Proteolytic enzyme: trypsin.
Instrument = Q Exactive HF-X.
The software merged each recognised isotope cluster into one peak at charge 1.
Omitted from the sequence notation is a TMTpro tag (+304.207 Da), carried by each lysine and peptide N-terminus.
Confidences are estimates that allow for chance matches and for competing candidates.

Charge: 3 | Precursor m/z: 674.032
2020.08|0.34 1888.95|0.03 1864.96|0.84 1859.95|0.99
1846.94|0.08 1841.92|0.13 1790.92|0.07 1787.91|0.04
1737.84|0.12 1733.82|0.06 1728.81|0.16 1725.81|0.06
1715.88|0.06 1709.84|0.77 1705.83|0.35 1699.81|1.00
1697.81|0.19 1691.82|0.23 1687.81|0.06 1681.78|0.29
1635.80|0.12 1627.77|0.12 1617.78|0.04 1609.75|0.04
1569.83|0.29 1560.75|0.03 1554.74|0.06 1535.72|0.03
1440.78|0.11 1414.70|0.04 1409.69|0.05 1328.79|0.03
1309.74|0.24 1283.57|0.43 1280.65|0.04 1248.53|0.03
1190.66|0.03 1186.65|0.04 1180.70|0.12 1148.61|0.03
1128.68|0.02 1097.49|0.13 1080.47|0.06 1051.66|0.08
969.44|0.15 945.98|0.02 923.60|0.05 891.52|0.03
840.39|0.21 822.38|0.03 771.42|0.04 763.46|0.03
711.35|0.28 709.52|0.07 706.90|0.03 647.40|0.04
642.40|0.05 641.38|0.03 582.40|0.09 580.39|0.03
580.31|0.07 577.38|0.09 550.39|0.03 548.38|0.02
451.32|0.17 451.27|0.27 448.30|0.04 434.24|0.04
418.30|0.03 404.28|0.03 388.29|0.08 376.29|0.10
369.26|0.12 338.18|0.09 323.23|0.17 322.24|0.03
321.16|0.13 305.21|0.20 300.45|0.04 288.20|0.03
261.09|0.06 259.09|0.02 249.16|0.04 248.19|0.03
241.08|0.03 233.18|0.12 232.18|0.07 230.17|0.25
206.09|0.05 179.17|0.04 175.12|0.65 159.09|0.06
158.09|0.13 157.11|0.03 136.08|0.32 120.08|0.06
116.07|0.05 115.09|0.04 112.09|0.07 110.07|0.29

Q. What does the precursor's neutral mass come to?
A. M = (m/z − 1.00728) × 3 = 2019.074 Da.

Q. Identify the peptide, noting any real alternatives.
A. KWQEEMELYR (firm)

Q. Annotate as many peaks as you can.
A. imm(R-NH3) (112.09) | imm(Y) (136.08) | y1-H2O (157.11) | y1-NH3 (158.09) | imm(W) (159.09) | y1 (175.12) | intact tag (305.21) | y2-NH3 (321.16) | y2 (338.18) | b1++ (369.26) | y3-NH3 (434.24) | y3 (451.27) | y4 (580.31) | a1 (709.52) | y5 (711.35) | y6-H2O (822.38) | y6 (840.39) | b2 (923.60) | y7 (969.44) | b3 (1051.66) | y8-NH3 (1080.47) | y8 (1097.49) | b4 (1180.70) | y9 (1283.57) | b5 (1309.74) | b6 (1440.78) | b7 (1569.83) | prec (2020.08)

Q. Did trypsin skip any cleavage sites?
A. 1 found, after K1.

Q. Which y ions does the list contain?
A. y1, y2, y3, y4, y5, y6, y7, y8 and y9.

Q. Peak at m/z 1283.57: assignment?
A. The peak at m/z 1283.57 belongs to y9, i.e. the last 9 residues (WQEEMELYR), charge 1+.

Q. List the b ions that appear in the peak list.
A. b1, b2, b3, b4, b5, b6 and b7.